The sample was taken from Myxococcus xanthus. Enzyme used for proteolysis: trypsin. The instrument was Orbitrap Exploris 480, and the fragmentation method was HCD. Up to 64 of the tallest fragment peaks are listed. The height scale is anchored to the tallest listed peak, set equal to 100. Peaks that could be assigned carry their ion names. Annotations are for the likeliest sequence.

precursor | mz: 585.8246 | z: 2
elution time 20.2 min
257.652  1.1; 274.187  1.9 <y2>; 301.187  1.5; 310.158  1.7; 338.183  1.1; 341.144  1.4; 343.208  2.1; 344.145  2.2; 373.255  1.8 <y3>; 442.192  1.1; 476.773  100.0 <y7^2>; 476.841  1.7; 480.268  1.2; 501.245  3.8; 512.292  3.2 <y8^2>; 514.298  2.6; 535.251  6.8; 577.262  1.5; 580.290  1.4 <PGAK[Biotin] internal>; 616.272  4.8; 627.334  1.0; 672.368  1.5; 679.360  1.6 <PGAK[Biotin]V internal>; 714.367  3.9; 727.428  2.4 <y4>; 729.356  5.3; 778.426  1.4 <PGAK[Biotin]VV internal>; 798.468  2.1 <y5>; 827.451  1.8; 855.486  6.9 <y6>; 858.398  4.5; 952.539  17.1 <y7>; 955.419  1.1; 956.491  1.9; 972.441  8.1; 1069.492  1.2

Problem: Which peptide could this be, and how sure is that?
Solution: FAPGAK[Biotin]VVR (90%)

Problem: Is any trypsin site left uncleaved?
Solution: It has none.

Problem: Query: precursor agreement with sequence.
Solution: The m/z calculates to 585.8262, so the error is -2.8 ppm.

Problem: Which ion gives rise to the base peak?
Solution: The annotation at m/z 476.773 is y7^2, which stands for the last 7 residues (PGAKVVR), charge 2+.

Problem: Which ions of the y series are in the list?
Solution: y2, y3, y4, y5, y6, y7 and y8.